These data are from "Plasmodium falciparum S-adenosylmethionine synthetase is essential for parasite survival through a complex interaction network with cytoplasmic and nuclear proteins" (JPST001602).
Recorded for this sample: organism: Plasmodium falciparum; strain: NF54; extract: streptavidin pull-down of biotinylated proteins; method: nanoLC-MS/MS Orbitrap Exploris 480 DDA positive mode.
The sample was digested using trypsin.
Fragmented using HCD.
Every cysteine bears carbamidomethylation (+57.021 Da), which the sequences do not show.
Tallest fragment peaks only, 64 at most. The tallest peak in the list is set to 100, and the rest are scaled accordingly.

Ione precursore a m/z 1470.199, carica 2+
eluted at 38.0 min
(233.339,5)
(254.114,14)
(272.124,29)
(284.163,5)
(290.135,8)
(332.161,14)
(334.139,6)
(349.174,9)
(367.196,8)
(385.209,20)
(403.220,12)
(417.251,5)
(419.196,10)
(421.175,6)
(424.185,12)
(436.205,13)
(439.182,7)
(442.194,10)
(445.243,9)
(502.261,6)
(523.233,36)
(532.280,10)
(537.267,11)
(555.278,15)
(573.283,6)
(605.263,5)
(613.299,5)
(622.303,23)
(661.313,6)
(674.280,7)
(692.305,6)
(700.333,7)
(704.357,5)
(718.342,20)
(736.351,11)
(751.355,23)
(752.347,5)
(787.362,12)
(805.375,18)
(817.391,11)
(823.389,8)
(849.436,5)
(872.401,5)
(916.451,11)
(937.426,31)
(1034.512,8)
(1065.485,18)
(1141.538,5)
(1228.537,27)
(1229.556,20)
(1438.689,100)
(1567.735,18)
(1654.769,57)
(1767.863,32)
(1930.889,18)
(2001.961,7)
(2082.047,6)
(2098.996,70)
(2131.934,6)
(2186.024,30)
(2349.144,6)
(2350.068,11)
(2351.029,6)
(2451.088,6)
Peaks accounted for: 1438.69 is y12, 2099.00 is y18, 1654.77 is y14, 523.23 is y5, 1767.86 is y15, 937.43 is y8, 2186.02 is y19, 272.12 is b3-18, 1228.54 is y10, 751.36 is y7, 622.30 is y6, 385.21 is b4-18, 1930.89 is y16, 1567.74 is y13, 1065.49 is y9, 332.16 is PAY internal, 436.21 is y4, 403.22 is b4, 736.35 is b7-18, 817.39 is PIYQWE internal, 419.20 is YSPA internal, 532.28 is PAYIS internal, 445.24 is PAYI internal, 349.17 is y3, 290.14 is b3, 823.39 is b8-18, 2001.96 is y17, 439.18 is STYS internal, 573.28 is b6-18
Rank 1: STTISTYSPAYISEPIYQWEVSSSDK (confident)
Mods: none
Formula: C132H195N29O47
Theoretical neutral mass: 2938.3760 Da
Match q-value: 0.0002
Neutral mass: 2938.383 Da